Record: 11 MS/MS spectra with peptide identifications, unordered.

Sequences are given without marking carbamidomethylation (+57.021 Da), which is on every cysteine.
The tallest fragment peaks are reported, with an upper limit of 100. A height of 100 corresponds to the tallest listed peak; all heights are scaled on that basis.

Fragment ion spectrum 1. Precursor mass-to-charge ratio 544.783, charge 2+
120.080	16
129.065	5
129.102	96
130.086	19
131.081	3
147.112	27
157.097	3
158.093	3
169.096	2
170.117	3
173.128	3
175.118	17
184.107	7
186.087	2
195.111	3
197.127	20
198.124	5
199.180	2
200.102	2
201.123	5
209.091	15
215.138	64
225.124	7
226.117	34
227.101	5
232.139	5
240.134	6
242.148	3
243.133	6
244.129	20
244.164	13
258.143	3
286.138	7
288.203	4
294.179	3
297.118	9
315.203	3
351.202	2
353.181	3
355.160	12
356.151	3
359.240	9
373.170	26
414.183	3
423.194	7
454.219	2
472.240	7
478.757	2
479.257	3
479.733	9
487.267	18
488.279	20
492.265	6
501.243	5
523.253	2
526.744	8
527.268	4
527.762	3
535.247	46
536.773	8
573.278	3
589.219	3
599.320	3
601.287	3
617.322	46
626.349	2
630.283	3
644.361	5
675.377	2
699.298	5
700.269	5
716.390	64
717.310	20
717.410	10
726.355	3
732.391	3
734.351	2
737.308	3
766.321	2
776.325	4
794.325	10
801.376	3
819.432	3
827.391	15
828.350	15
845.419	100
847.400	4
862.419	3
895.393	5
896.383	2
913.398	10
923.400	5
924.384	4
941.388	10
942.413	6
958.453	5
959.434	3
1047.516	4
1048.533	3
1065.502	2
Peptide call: DKEVEEALR, probability 99%
Taxon: Caenorhabditis elegans
Peak assignments:
* 175.118 = y1
* 288.203 = y2
* 359.240 = y3
* 488.279 = y4
* 617.322 = y5
* 716.390 = y6
* 487.267 = y8^2
* 244.129 = b2
* 373.170 = b3
* 472.240 = b4
* 601.287 = b5
* 158.093 = y1-17
* 599.320 = y5-18
* 478.757 = y8-17^2
* 226.117 = b2-18
* 227.101 = b2-17
* 355.160 = b3-18

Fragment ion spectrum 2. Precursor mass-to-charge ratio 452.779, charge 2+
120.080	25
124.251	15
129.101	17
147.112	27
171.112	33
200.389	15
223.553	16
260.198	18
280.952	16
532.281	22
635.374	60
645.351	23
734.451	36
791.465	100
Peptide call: LGVFDLLK, probability 98%
Taxon: Caenorhabditis elegans
Peak assignments:
* 147.112 = y1
* 260.198 = y2
* 635.374 = y5
* 734.451 = y6
* 791.465 = y7
* 171.112 = b2
* 532.281 = b5
* 645.351 = b6
* 129.101 = y1-18
* 120.080 = F immonium

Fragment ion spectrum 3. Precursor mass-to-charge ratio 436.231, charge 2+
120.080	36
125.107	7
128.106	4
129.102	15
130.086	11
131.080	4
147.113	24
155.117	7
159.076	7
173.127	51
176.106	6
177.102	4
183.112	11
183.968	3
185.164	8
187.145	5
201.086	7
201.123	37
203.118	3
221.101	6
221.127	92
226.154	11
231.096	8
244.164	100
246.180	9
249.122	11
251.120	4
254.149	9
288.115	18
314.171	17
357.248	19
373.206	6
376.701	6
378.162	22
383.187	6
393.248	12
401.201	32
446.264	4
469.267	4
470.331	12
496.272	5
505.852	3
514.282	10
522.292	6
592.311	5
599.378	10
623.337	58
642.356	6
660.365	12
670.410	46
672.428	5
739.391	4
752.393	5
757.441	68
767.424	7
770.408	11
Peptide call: TFTEFVK, probability 99%
Taxon: Caenorhabditis elegans
Peak assignments:
* 147.113 = y1
* 246.180 = y2
* 393.248 = y3
* 522.292 = y4
* 623.337 = y5
* 770.408 = y6
* 249.122 = b2
* 129.102 = y1-18
* 130.086 = y1-17
* 752.393 = y6-18
* 376.701 = y6-18^2
* 221.127 = a2
* 378.162 = int(FTE)
* 120.080 = F immonium

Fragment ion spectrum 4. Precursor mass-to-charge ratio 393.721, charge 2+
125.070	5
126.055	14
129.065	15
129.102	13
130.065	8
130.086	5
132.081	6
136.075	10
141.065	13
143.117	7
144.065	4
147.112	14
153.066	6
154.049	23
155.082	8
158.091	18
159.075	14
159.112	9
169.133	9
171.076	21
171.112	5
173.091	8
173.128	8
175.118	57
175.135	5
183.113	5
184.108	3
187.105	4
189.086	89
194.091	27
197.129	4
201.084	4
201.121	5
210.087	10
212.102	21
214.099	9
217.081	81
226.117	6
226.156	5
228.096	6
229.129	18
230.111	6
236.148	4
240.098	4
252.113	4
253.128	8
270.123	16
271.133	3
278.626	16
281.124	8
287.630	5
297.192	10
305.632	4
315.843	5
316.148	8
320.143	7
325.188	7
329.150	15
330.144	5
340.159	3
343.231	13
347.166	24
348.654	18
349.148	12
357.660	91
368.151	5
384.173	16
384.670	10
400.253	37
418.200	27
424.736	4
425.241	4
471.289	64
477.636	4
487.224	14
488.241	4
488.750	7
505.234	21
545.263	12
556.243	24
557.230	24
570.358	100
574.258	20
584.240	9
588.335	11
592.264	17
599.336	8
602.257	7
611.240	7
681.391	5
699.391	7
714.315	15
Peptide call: SEVAGPVK, probability 99%
Taxon: Caenorhabditis elegans
Peak assignments:
* 147.112 = y1
* 343.231 = y3
* 400.253 = y4
* 471.289 = y5
* 236.148 = y5^2
* 570.358 = y6
* 217.081 = b2
* 316.148 = b3
* 129.102 = y1-18
* 130.086 = y1-17
* 681.391 = y7-18
* 189.086 = a2
* 226.117 = int(AGP)
* 325.188 = int(VAGP)

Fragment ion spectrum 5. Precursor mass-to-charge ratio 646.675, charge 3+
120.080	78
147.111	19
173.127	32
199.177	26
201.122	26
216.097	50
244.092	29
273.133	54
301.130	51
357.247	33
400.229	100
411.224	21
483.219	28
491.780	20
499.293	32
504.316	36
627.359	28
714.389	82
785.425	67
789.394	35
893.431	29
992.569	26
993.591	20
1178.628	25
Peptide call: NEPAAPVVDLFASQVPQR, probability 90%
Taxon: Caenorhabditis elegans
Peak assignments:
* 400.229 = y3
* 499.293 = y4
* 627.359 = y5
* 714.389 = y6
* 785.425 = y7
* 244.092 = b2
* 483.219 = b5
* 893.431 = b9
* 216.097 = a2
* 411.224 = int(PVVD)
* 120.080 = F immonium

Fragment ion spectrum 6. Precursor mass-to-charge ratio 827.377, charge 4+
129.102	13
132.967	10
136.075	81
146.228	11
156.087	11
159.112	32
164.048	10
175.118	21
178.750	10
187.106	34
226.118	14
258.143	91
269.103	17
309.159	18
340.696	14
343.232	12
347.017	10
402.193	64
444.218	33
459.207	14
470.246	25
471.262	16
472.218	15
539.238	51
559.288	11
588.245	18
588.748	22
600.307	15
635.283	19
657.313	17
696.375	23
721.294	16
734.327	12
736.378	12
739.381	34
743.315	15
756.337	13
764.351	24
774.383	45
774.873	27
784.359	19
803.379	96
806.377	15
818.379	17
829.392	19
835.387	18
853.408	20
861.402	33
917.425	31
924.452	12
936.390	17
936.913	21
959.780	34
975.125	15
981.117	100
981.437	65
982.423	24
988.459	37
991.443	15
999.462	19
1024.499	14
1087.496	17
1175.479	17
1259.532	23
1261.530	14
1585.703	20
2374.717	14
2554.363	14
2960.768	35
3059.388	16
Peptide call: MHGNVPGAAM[Oxidation]YNPTQPGPGYYVANPM[Oxidation]QQQR, probability 90%
Peak assignments:
* 175.118 = y1
* 559.288 = y4
* 803.379 = y6
* 402.193 = y6^2
* 917.425 = y7
* 459.207 = y7^2
* 988.459 = y8
* 784.359 = y13^2
* 861.402 = y15^2
* 1024.499 = y18^2
* 269.103 = b2
* 539.238 = b5
* 764.351 = b8
* 835.387 = b9
* 982.423 = b10
* 1259.532 = b12
* 1585.703 = b15
* 739.381 = y6-64
* 226.118 = int(PGA)
* 472.218 = int(PGPGY)
* 635.283 = int(PGPGYY)
* 136.075 = Y immonium

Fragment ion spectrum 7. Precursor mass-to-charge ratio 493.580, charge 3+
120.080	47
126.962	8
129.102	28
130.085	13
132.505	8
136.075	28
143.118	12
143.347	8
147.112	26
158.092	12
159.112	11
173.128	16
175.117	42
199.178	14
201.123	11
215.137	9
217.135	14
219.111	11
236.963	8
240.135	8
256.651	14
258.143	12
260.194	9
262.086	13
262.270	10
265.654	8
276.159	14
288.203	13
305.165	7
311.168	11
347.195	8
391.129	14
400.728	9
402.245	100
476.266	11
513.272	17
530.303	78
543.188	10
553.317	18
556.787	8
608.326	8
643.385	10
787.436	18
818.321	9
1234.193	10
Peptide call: TCETSLGSLQGAVR, probability 99%
Taxon: Caenorhabditis elegans
Peak assignments:
* 175.117 = y1
* 402.245 = y4
* 530.303 = y5
* 265.654 = y5^2
* 643.385 = y6
* 787.436 = y8
* 262.086 = b2
* 391.129 = b3
* 158.092 = y1-17
* 513.272 = y5-17
* 818.321 = b8-18
* 173.128 = int(SL-28)
* 201.123 = int(SL)
* 240.135 = int(SLG-18)
* 258.143 = int(SLG)

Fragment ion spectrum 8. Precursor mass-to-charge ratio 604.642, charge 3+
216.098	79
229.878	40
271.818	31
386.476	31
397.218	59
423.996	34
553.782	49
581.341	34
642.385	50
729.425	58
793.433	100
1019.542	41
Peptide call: TNMFIVSPEPDLGVHR, probability 90%
Taxon: Caenorhabditis elegans
Peak assignments:
* 581.341 = y5
* 793.433 = y7
* 397.218 = y7^2
* 1019.542 = y9
* 553.782 = y10^2
* 216.098 = b2

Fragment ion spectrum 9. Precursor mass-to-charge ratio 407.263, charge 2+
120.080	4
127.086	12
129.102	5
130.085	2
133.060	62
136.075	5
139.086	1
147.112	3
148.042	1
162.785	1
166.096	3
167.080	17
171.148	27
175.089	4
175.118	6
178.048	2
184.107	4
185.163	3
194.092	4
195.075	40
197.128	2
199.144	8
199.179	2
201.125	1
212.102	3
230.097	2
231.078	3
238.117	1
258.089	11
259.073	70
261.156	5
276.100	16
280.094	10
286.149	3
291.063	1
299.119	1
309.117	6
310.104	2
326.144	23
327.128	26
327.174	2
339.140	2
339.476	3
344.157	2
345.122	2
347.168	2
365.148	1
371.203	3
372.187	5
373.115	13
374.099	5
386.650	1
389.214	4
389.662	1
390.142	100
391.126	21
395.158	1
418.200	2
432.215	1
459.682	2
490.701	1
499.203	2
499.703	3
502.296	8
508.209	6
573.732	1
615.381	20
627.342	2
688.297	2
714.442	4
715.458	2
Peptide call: VVLLQNK, probability 90%
Taxon: Caenorhabditis elegans
Peak assignments:
* 147.112 = y1
* 261.156 = y2
* 389.214 = y3
* 502.296 = y4
* 615.381 = y5
* 714.442 = y6
* 199.144 = b2
* 129.102 = y1-18
* 130.085 = y1-17
* 371.203 = y3-18
* 372.187 = y3-17
* 171.148 = a2

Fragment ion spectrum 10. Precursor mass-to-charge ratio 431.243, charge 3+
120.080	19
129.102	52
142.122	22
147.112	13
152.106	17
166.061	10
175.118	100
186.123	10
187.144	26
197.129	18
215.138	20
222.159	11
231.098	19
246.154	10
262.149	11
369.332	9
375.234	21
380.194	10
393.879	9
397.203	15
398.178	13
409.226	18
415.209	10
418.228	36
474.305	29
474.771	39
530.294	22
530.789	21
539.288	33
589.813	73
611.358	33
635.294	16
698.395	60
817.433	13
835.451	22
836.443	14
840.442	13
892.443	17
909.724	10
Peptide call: LTELHSHVLSR, probability 99%
Taxon: Caenorhabditis elegans
Peak assignments:
* 175.118 = y1
* 262.149 = y2
* 375.234 = y3
* 474.305 = y4
* 611.358 = y5
* 698.395 = y6
* 835.451 = y7
* 418.228 = y7^2
* 474.771 = y8^2
* 539.288 = y9^2
* 589.813 = y10^2
* 215.138 = b2
* 817.433 = y7-18
* 409.226 = y7-18^2
* 530.294 = y9-18^2
* 197.129 = b2-18
* 187.144 = a2
* 231.098 = int(TE)

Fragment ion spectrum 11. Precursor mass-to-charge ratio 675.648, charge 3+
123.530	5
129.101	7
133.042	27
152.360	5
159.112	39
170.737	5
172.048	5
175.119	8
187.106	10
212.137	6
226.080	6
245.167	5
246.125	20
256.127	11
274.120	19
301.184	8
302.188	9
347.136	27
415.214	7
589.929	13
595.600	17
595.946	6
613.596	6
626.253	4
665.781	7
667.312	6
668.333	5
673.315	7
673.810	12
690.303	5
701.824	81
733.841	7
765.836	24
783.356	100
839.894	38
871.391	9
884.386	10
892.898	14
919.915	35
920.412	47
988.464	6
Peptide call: SVCLYGGGSRPEQVEACR, probability 90%
Taxon: Caenorhabditis elegans
Peak assignments:
* 175.119 = y1
* 988.464 = y8
* 673.315 = y12^2
* 701.824 = y13^2
* 783.356 = y14^2
* 839.894 = y15^2
* 919.915 = y16^2
* 187.106 = b2
* 347.136 = b3
* 159.112 = a2
* 246.125 = int(CL-28)
* 274.120 = int(CL)
* 133.042 = C(cam) immonium
* 920.412 = y16^2 M+1

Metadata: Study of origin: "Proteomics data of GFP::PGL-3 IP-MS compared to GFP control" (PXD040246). The sample was obtained from Caenorhabditis elegans. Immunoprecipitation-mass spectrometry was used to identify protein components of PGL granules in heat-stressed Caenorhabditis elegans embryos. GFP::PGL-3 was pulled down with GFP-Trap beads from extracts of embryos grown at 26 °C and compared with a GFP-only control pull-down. The enzyme used for digestion was trypsin. Fragmentation was carried out by HCD, with Orbitrap Exploris 480 as the instrument.